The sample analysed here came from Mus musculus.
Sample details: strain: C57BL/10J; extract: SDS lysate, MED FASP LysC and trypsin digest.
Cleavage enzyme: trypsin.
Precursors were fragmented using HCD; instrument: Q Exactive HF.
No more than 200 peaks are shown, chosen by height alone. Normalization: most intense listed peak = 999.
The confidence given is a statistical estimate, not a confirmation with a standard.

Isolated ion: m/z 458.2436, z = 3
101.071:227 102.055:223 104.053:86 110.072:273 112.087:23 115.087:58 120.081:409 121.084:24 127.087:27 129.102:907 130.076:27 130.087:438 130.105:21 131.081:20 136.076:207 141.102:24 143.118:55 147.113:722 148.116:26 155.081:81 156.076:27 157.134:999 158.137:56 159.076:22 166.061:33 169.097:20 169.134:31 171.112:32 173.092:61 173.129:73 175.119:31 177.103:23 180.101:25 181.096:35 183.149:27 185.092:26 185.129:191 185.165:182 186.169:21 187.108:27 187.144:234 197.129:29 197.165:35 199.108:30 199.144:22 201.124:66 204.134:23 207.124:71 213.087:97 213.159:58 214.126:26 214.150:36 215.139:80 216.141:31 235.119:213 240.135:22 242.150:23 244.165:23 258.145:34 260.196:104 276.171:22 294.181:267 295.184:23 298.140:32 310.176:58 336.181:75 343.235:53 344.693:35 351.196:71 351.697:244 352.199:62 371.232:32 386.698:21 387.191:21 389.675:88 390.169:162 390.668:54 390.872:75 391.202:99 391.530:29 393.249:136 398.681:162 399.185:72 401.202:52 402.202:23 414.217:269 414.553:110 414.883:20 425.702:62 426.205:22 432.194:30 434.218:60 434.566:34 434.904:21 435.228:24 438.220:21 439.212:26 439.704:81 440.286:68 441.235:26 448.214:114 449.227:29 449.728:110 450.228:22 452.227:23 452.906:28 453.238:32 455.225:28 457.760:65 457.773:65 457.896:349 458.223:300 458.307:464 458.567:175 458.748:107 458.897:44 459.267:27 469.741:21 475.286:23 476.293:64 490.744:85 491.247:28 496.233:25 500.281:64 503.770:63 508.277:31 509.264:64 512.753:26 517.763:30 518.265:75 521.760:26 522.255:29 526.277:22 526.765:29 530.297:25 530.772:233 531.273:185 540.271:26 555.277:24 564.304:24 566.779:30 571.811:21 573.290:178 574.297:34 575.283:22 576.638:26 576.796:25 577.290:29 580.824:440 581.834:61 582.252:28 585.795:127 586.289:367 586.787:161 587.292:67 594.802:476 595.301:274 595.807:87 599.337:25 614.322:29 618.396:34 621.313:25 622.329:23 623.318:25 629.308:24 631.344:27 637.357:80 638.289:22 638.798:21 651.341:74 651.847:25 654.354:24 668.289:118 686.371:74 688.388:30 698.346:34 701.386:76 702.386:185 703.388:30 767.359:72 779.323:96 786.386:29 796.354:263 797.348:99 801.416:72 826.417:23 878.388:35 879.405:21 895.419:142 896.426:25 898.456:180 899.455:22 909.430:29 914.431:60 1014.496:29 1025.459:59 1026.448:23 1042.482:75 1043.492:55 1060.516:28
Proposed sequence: ALQCGRHVDVFK - very strong
Modified residues: none
Calculated mass: 1371.7081 Da
Mass error: +0.6 ppm
Cleavages seen: 7 of 11
Protein: Glutamate decarboxylase 2 (Gad2, P48320)
Protein's organism: Mus musculus
Order taken from the database: C4-V8
Peak annotations: 157.134 is a2 | 129.102 is y1-H2O | 147.113 is y1 | 594.802 is y10++ | 130.087 is y1-NH3 | 120.081 is Imm-F | 586.289 is y10-NH3++ | 595.301 is y10++ 13C | 110.072 is Imm-H | 294.181 is y2 | 530.772 is y9++ | 101.071 is Imm-Q | 185.129 is b2 | 531.273 is y9++ 13C | 586.787 is y10-NH3++ 13C | 393.249 is y3 | 585.795 is y10-H2O++ | 595.807 is y10++ 13C2 | 490.744 is b9++ | 651.341 is y11++ | 587.292 is y10-NH3++ 13C2 | 158.137 is a2 13C | 434.566 is y11+++ | 508.277 is y4 | 522.255 is y9-NH3++ | 197.129 is y3++ | 491.247 is b9++ 13C | 540.271 is b10++ | 148.116 is y1 13C | 651.847 is y11++ 13C | 121.084 is Imm-F 13C | 112.087 is Imm-R-NH3 | 295.184 is y2 13C | 276.171 is y2-H2O | 434.904 is y11+++ 13C | 130.105 is y1-H2O 13C